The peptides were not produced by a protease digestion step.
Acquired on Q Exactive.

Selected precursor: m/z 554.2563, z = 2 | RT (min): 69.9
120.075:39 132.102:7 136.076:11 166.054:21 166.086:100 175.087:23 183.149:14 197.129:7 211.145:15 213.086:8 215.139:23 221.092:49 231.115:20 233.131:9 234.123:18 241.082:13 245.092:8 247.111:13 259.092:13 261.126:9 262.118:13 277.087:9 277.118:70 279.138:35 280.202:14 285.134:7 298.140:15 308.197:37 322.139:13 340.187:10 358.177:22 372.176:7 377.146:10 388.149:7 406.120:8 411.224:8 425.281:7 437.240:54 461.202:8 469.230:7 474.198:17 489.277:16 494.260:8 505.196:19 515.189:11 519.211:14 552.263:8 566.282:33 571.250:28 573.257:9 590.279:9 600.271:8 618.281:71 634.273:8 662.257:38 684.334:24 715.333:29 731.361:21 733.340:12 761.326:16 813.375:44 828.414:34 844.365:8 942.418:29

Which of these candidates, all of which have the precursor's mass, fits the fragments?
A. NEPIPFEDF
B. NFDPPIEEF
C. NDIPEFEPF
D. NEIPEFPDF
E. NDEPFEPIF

B fits best. In terms of matched b and y ions, the counts are 2 for A, 9 for B, 2 for C, 2 for D and 2 for E.

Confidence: confident, 99%
Fragment annotation: y1 166.086, y6 731.361, b2 262.118, b3 377.146, b4 474.198, b5 571.250, b6 684.334, b7 813.375, b8 942.418, y2-H2O 277.118, b2-NH3 245.092, a2 234.123, int PPI 308.197, int PIE 340.187, int IEE 372.176, int PPIE 437.240, int PIEE 469.230, int PPIEE 566.282